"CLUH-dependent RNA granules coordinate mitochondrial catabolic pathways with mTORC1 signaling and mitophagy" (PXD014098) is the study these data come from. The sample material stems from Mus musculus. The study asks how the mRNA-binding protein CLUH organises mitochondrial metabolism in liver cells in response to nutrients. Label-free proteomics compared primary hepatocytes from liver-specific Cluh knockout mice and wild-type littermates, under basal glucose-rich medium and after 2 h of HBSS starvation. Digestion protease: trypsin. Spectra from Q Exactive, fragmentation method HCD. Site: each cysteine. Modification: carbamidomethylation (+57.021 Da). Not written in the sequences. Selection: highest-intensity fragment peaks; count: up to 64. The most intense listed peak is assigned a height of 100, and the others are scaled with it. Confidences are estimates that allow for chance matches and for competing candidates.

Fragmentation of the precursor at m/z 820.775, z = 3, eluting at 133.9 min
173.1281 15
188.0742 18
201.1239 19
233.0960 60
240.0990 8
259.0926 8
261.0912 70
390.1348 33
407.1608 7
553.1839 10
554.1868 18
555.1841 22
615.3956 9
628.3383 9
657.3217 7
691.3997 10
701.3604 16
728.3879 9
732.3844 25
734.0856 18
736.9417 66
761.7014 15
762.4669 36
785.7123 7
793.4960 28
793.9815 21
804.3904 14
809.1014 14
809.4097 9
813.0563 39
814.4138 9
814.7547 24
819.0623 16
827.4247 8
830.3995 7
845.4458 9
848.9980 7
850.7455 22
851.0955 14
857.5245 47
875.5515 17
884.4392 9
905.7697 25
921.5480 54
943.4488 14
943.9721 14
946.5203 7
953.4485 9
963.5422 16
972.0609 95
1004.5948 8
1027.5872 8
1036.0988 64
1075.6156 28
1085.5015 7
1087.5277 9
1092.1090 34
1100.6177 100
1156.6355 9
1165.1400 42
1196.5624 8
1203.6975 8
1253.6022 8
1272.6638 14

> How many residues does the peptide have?
Its length is 20 residues.

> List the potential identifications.
MEEQTQQIRLQAEIFQARLK
Assignment confidence: 99%
Lower-ranked matches: none found

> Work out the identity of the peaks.
* 1100.6177 = y18++
* 972.0609 = y16++
* 261.0912 = b2
* 736.9417 = y12++
* 1036.0988 = y17++
* 233.0960 = a2
* 921.5480 = y15++
* 857.5245 = y14++
* 1165.1400 = y19++
* 762.4669 = y6
* 1092.1090 = y18-NH3++
* 390.1348 = b3
* 734.0856 = y18+++
* 875.5515 = y7
* 615.3956 = y5
* 1156.6355 = y19-NH3++
* 1004.5948 = y8
* 1203.6975 = y10
* 1027.5872 = y17-NH3++
* 259.0926 = int. EE
* 848.9980 = y14-NH3++